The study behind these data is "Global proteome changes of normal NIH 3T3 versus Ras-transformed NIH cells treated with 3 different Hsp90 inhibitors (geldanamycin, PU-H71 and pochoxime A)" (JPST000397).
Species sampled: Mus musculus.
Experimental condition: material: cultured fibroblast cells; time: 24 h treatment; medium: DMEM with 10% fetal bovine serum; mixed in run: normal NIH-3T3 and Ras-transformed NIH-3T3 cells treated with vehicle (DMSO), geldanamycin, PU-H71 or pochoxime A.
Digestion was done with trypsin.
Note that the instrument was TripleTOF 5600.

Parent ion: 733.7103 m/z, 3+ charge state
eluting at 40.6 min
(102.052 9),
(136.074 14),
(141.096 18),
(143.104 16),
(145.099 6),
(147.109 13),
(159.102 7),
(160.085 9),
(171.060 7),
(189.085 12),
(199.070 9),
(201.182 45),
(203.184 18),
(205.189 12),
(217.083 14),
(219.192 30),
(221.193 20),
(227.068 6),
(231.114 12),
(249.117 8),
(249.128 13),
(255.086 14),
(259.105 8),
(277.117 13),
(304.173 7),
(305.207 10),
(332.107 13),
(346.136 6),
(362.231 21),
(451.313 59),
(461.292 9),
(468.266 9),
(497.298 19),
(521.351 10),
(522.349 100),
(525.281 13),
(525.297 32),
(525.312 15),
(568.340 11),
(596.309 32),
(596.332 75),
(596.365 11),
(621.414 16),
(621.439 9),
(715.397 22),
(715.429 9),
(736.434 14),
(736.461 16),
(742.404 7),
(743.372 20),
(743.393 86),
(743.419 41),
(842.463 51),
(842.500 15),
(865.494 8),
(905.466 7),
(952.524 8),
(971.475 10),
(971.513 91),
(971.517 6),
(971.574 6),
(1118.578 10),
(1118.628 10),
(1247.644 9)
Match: (+304.21)-GYAFVEFESEDVAK(+304.21)
Match confidence: 99%
Modifications: an iTRAQ 8-plex tag on the N-terminus and an iTRAQ 8-plex tag on K14
Chemical formula: C87[13C]14H151N21[15N]2O31
Calculated monoisotopic mass: 2198.1357 Da
Share of listed intensity explained: 55%
Ion assignments:
(102.052 9) = ?,
(136.074 14) = immonium Y,
(141.096 18) = ?,
(143.104 16) = ?,
(145.099 6) = ?,
(147.109 13) = ?,
(159.102 7) = ?,
(160.085 9) = ?,
(171.060 7) = ?,
(189.085 12) = internal ES-CO,
(199.070 9) = internal ES-H2O,
(201.182 45) = ?,
(203.184 18) = ?,
(205.189 12) = ?,
(217.083 14) = internal ES,
(219.192 30) = ?,
(221.193 20) = ?,
(227.068 6) = ?,
(231.114 12) = ?,
(249.117 8) = ?,
(249.128 13) = ?,
(255.086 14) = ?,
(259.105 8) = internal EF-H2O,
(277.117 13) = internal EF,
(304.173 7) = ?,
(305.207 10) = ?,
(332.107 13) = internal SED,
(346.136 6) = ?,
(362.231 21) = b1,
(451.313 59) = y1,
(461.292 9) = ?,
(468.266 9) = ?,
(497.298 19) = a2,
(521.351 10) = ?,
(522.349 100) = y2,
(525.281 13) = ?,
(525.297 32) = b2,
(525.312 15) = ?,
(568.340 11) = a3,
(596.309 32) = ?,
(596.332 75) = b3,
(596.365 11) = ?,
(621.414 16) = y3,
(621.439 9) = ?,
(715.397 22) = ?,
(715.429 9) = ?,
(736.434 14) = ?,
(736.461 16) = y4,
(742.404 7) = ?,
(743.372 20) = ?,
(743.393 86) = b4,
(743.419 41) = ?,
(842.463 51) = b5,
(842.500 15) = ?,
(865.494 8) = y5,
(905.466 7) = ?,
(952.524 8) = y6,
(971.475 10) = ?,
(971.513 91) = b6,
(971.517 6) = ?,
(971.574 6) = ?,
(1118.578 10) = b7,
(1118.628 10) = ?,
(1247.644 9) = b8